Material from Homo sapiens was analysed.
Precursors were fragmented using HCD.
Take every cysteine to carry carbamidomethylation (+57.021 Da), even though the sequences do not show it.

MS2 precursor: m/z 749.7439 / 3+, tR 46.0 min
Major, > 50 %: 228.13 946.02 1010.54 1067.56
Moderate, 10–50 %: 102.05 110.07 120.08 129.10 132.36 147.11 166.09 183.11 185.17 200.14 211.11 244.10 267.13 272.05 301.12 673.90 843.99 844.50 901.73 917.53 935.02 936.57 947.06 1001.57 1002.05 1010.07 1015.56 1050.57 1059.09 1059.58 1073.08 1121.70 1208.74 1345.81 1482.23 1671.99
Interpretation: INEGFDLLHSGKSIRTVLTF
Match confidence: high
Calculated mass: 2246.2059 Da
Bonds covered: 7 of 19
From protein: All-trans-retinol dehydrogenase [NAD(+)] ADH1B (ADH1B, P00325)
Species: Homo sapiens
Residues the ladder does not order: D6-L18
Assigned peaks:
102.05: imm E
110.07: imm H
120.08: imm F
166.09: y1
200.14: a2
211.11: b2-NH3
228.13: b2
244.10: NE internal
267.13: y2
301.12: NEG internal
843.99: y15²⁺
917.53: y16²⁺
946.02: y17²⁺
1002.05: y18-NH3²⁺
1010.54: y18²⁺
1067.56: y19²⁺